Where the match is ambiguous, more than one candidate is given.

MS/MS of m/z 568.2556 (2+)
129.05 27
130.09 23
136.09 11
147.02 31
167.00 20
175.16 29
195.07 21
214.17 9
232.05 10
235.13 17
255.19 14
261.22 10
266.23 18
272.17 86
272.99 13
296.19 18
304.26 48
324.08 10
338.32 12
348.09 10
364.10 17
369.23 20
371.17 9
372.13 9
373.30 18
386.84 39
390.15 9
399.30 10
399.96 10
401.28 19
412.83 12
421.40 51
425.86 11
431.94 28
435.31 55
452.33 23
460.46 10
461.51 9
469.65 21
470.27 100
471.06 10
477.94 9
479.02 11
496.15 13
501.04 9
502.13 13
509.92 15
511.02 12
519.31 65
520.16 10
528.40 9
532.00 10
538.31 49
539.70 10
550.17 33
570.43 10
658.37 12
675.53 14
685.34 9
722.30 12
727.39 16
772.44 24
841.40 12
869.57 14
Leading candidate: VPS(ph)PHHEPR 99%
Modifications: phosphorylation on S3; Formula: C46H71N16O16P; Theoretical neutral mass: 1134.4972 Da; Precursor mass error: -0.4 ppm; Explained intensity: 41%; Protein: Inactive rhomboid protein 1 (Rhbdf1, Q6PIX5); Neutral mass: 1134.497 Da; Order not fixed by the main ion series: V1-P2
Matched peaks: 175.16 -> y1; 272.17 -> y2; 401.28 -> y3; 538.31 -> y4; 338.32 -> y5^2+; 772.44 -> y6; 386.84 -> y6^2+; 470.27 -> y7^2+; 364.10 -> b3; 255.19 -> y2-NH3; 658.37 -> y5-NH3; 841.40 -> y7-H3PO4; 421.40 -> y7-H3PO4^2+; 266.23 -> b3-H3PO4; 519.31 -> prec-H3PO4^2+

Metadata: Origin (species): Mus musculus. These spectra were measured on Orbitrap Fusion Lumos. The fragment scans are low resolution (about ±0.5 m/z).